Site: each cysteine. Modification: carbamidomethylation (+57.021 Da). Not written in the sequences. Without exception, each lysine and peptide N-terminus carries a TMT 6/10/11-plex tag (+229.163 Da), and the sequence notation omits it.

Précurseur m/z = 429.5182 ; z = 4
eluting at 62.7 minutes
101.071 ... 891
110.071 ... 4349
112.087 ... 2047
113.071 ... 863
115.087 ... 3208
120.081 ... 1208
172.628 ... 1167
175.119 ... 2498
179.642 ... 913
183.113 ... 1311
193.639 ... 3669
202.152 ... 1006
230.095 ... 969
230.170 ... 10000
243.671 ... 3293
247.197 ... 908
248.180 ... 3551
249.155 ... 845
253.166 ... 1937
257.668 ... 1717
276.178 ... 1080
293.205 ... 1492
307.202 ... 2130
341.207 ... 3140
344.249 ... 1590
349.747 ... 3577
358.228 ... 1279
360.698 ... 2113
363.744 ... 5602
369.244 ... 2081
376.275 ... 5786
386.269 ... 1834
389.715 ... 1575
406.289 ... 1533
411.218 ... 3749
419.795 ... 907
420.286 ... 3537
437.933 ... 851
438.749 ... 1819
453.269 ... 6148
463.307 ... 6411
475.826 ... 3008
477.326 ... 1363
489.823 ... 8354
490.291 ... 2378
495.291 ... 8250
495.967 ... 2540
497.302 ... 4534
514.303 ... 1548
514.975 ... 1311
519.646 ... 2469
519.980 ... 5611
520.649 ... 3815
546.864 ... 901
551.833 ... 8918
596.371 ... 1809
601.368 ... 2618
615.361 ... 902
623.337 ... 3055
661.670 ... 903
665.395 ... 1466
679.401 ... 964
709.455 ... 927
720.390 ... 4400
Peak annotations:
- 101.071: imm(Q)
- 112.087: imm(R-NH3)
- 193.639: b1^2
- 230.170: intact tag
- 249.155: b2-NH3^2
- 257.668: b2^2
- 307.202: b3^2
- 360.698: y4^2
- 363.744: b4^2
- 376.275: y1
- 386.269: b1
- 420.286: b5^2
- 438.749: y5^2
- 463.307: y2
- 489.823: b6-NH3^2
- 495.291: y6^2
- 497.302: b2-NH3
- 546.864: b7^2
- 551.833: y7^2
- 596.371: b3-NH3
- 601.368: y8^2
- 623.337: y3
- 665.395: y9^2
- 709.455: b4-NH3
- 720.390: y4
Peptide call: RQVLIRPCSK
ID confidence: near certain
PTMs: only the fixed ones | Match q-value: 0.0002 | Source protein: Small ribosomal subunit protein uS8 (Rps15a, P62245) | Observed mass: 1714.044 Da | Stretches of unproven order: none

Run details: The sample is from Mus musculus. Conditions of this sample: material: primary lung fibroblasts; tmt channels: control, hypoosmotic, hyperosmotic, low temperature, high temperature (duplicates) mixed in one run. For digestion, trypsin was used. Setup: Q Exactive, HCD.